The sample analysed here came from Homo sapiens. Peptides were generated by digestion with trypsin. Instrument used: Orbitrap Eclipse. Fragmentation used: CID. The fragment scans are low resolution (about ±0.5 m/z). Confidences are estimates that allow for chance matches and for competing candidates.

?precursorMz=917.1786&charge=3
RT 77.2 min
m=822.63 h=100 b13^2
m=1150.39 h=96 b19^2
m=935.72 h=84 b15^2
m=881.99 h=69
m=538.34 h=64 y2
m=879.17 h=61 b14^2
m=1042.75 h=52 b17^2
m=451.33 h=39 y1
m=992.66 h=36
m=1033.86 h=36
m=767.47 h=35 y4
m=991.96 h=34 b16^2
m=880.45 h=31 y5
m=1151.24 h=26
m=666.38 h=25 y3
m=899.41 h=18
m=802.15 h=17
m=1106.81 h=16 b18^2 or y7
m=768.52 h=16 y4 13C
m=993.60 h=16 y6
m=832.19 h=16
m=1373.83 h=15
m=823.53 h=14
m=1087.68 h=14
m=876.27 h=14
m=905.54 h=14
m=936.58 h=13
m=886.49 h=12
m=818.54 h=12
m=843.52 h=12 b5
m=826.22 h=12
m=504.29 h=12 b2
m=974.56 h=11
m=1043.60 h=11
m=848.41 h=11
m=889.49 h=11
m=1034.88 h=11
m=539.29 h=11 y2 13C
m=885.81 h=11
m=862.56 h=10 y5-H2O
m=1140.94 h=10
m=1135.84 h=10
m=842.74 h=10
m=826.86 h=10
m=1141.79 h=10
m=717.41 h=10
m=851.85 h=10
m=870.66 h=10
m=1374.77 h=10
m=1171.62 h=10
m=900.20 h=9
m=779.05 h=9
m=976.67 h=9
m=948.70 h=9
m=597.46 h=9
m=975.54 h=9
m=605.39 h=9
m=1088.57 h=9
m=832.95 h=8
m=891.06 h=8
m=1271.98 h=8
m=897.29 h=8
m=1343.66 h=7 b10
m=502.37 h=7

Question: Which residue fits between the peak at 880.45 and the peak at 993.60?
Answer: The spacing of 113.15 matches leucine or isoleucine (L/I), whose residue mass is 113.08.

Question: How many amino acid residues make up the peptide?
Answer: Length: 20 residues.

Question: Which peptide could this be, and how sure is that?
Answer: (tmtpro)-AQPLEQDSAVDNALLLTQSK(tmtpro), almost certain, 99%

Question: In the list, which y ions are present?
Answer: y1, y2, y3, y4, y5 and y6.